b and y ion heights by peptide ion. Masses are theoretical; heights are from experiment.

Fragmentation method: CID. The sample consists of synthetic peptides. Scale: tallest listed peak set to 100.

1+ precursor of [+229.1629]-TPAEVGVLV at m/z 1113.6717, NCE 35
331.218  4 "b1"
499.308  6 "b3"
628.350  37 "b4"
727.419  35 "b5"
783.461  18 "y8"
784.440  36 "b6"
883.509  100 "b7"
996.593  95 "b8"

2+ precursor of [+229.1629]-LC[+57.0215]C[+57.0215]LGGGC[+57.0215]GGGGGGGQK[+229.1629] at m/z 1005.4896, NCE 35
343.254  17 "b1"
376.276  40 "y1"
452.246  3 "y9++"
503.285  16 "b2"
504.334  7 "y2"
532.261  3 "y10++"
560.772  3 "y11++"
561.356  11 "y3"
617.793  3 "y13++"
618.377  14 "y4"
663.316  44 "b3"
674.335  3 "y14++"
675.399  9 "y5"
732.420  26 "y6"
776.400  56 "b4"
789.442  30 "y7"
833.421  41 "b5"
834.366  18 "y16++"
846.463  26 "y8"
890.443  33 "b6"
903.485  40 "y9"
947.464  27 "b7"
1063.515  17 "y10"
1107.495  29 "b8"
1120.537  23 "y11"
1164.516  10 "b9"
1177.558  33 "y12"
1221.538  16 "b10"
1234.580  100 "y13"
1278.559  20 "b11"
1335.581  20 "b12"
1347.664  24 "y14"
1392.602  4 "b13"
1449.623  8 "b14"
1506.645  15 "b15"
1507.694  27 "y15"
1634.703  22 "b16"
1667.725  27 "y16"

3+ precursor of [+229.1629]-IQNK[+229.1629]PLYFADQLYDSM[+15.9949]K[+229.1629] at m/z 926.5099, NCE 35
343.254  5 "b1"
376.276  26 "y1"
471.313  13 "b2"
523.311  5 "y2"
576.879  24 "b6++"
610.343  24 "y3"
658.411  16 "b7++"
725.370  13 "y4"
731.945  29 "b8++"
767.463  29 "b9++"
813.390  11 "y11++"
824.977  100 "b10++"
869.932  8 "y12++"
888.433  34 "y5"
889.006  76 "b11++"
918.458  16 "y13++"
942.614  8 "b4"
945.548  55 "b12++"
1001.518  18 "y6"
1027.080  16 "b13++"
1084.593  74 "b14++"
1128.109  8 "b15++"
1129.576  24 "y7"
1152.750  8 "b6"
1201.627  11 "b16++"
1244.603  8 "y8"
1315.814  16 "b7"
1462.882  8 "b8"
1533.919  5 "b9"
1648.946  5 "b10"
1777.005  3 "b11"
1890.089  3 "b12"

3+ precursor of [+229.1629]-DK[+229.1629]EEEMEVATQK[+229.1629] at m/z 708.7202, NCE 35
338.713  1 "y4++"
345.197  6 "b1"
351.731  3 "b2++"
376.276  33 "y1"
388.247  1 "y5++"
416.252  8 "b3++"
452.769  2 "y6++"
480.774  30 "b4++"
504.334  18 "y2"
545.295  8 "b5++"
582.810  3 "y8++"
605.382  37 "y3"
610.815  23 "b6++"
647.332  3 "y9++"
675.337  100 "b7++"
676.419  93 "y4"
702.455  49 "b2"
711.853  1 "y10++"
724.871  68 "b8++"
760.389  56 "b9++"
775.488  19 "y5"
810.913  20 "b10++"
831.498  3 "b3"
874.943  12 "b11++"
890.482  13 "y11++"
904.530  8 "y6"
960.540  3 "b4"
1035.571  6 "y7"
1089.583  1 "b5"
1164.613  3 "y8"
1220.623  3 "b6"
1293.656  1 "y9"
1349.666  4 "b7"
1448.734  1 "b8"

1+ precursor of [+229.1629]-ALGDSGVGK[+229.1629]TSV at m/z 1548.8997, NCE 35
471.313  1 "b3"
586.340  24 "b4"
663.424  4 "y4"
673.372  4 "b5"
720.445  19 "y5"
730.393  7 "b6"
819.514  5 "y6"
829.462  12 "b7"
876.535  10 "y7"
886.483  5 "b8"
963.567  100 "y8"
1078.594  6 "y9"
1135.616  21 "y10"
1243.741  56 "b9"
1248.700  27 "y11"
1344.789  22 "b10"
1431.821  18 "b11"

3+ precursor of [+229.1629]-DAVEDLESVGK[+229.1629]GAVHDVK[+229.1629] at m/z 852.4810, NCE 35
345.197  12 "b1"
376.276  19 "y1"
416.234  7 "b2"
475.344  45 "y2"
477.782  5 "y7++"
515.303  10 "b3"
590.371  10 "y3"
644.345  12 "b4"
656.411  7 "y8++"
684.922  20 "y9++"
727.430  26 "y4"
734.456  10 "y10++"
759.372  45 "b5"
777.972  29 "y11++"
801.443  31 "b11++"
826.498  15 "y5"
829.954  26 "b12++"
842.493  11 "y12++"
865.472  25 "b13++"
872.456  6 "b6"
897.536  6 "y6"
899.035  32 "y13++"
915.006  17 "b14++"
954.557  14 "y7"
956.549  16 "y14++"
983.536  16 "b15++"
1001.499  15 "b7"
1021.070  9 "y15++"
1041.049  100 "b16++"
1070.604  13 "y16++"
1088.531  6 "b8"
1090.584  11 "b17++"
1106.123  18 "y17++"
1187.599  3 "b9"
1244.621  2 "b10"
1311.815  1 "y8"
1368.836  4 "y9"
1467.905  1 "y10"

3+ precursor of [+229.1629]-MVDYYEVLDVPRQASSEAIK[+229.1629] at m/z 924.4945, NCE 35
361.211  4 "b1"
376.276  7 "y1"
460.279  3 "b2"
489.360  2 "y2"
560.397  6 "y3"
575.306  19 "b3"
609.854  2 "y9++"
658.380  10 "y10++"
689.440  1 "y4"
707.914  100 "y11++"
738.369  4 "b4"
765.428  3 "y12++"
776.472  2 "y5"
821.970  3 "y13++"
855.442  4 "b12++"
863.504  3 "y6"
871.504  12 "y14++"
901.433  5 "b5"
934.541  2 "y7"
936.025  2 "y15++"
1017.557  5 "y16++"
1030.475  11 "b6"
1062.599  3 "y8"
1099.089  23 "y17++"
1106.543  8 "b17++"
1129.544  7 "b7"
1142.062  7 "b18++"
1156.602  9 "y18++"
1198.604  8 "b19++"
1206.136  6 "y19++"
1242.628  4 "b8"
1315.753  2 "y10"
1357.655  33 "b9"
1414.822  2 "y11"
1456.723  4 "b10"

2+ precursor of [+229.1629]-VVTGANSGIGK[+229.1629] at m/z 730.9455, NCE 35
329.239  69 "b1"
376.276  18 "y1"
428.307  59 "b2"
433.297  58 "y2"
529.355  36 "b3"
546.381  13 "y3"
566.830  2 "y10++"
586.376  25 "b4"
603.403  32 "y4"
657.413  34 "b5"
690.435  35 "y5"
771.456  28 "b6"
804.478  39 "y6"
858.488  20 "b7"
875.515  21 "y7"
915.510  24 "b8"
932.536  61 "y8"
1028.594  33 "b9"
1033.584  100 "y9"
1085.615  14 "b10"
1132.652  96 "y10"

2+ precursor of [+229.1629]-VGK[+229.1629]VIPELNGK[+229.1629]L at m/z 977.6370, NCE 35
329.239  4 "b1"
489.360  5 "y2"
546.381  18 "y3"
591.387  2 "b7++"
647.929  1 "b8++"
660.424  9 "y4"
704.950  4 "b9++"
733.461  3 "b10++"
743.518  28 "b3"
773.508  23 "y5"
785.011  3 "y10++"
813.521  29 "y11++"
842.586  57 "b4"
902.551  9 "y6"
912.090  69 "b11++"
955.670  92 "b5"
999.604  100 "y7"
1112.688  25 "y8"
1181.766  19 "b7"
1211.756  16 "y9"
1294.850  7 "b8"
1408.893  10 "b9"
1465.914  4 "b10"
1626.035  13 "y11"

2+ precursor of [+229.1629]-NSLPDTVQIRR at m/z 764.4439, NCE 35
331.220  7 "y2"
344.213  12 "b1"
386.743  3 "y6++"
431.245  24 "b2"
492.783  3 "y8++"
544.329  48 "b3"
549.325  3 "y9++"
572.363  5 "y4"
592.841  5 "y10++"
641.382  7 "b4"
671.431  3 "y5"
677.388  50 "b10++"
756.409  100 "b5"
772.479  50 "y6"
857.457  5 "b6"
887.506  2 "y7"
956.525  7 "b7"
984.559  17 "y8"
1084.584  9 "b8"
1097.643  3 "y9"
1184.675  3 "y10"
1197.668  17 "b9"
1353.769  55 "b10"

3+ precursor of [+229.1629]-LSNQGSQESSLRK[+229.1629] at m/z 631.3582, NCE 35
343.254  20 "b1"
366.750  3 "y4++"
376.276  37 "y1"
410.266  63 "y5++"
430.286  10 "b2"
474.787  13 "y6++"
532.377  17 "y2"
538.817  10 "y7++"
544.329  27 "b3"
582.333  20 "y8++"
610.843  77 "y9++"
645.461  3 "y3"
672.388  13 "b4"
674.873  13 "y10++"
729.409  13 "b5"
732.493  27 "y4"
758.899  23 "b12++"
775.410  100 "y12++"
816.441  13 "b6"
819.525  17 "y5"
944.500  10 "b7"
948.568  10 "y6"
1073.542  20 "b8"

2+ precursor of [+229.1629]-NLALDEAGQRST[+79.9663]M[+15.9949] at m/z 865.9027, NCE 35
344.213  8 "b1"
388.144  2 "y6++"
457.297  11 "b2"
488.184  2 "y8++"
528.334  17 "b3"
545.697  1 "y9++"
590.200  4 "y4"
602.239  3 "y10++"
637.758  2 "y11++"
641.418  16 "b4"
649.357  20 "b10++"
692.873  28 "b11++"
694.300  11 "y12++"
718.259  6 "y5"
756.445  100 "b5"
775.280  15 "y6"
783.380  24 "b12++"
846.318  11 "y7"
885.488  18 "b6"
956.525  10 "b7"
975.360  18 "y8"
1013.547  5 "b8"
1090.387  7 "y9"
1141.605  8 "b9"
1203.471  6 "y10"
1274.508  5 "y11"
1297.706  2 "b10"
1384.738  3 "b11"
1387.592  4 "y12"

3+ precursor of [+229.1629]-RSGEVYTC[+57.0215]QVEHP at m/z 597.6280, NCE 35
330.187  2 "b4++"
461.253  4 "b6++"
511.777  5 "b7++"
517.224  5 "y8++"
530.325  4 "b3"
566.758  67 "y9++"
655.822  15 "b9++"
705.356  18 "b10++"
769.877  100 "b11++"
838.407  24 "b12++"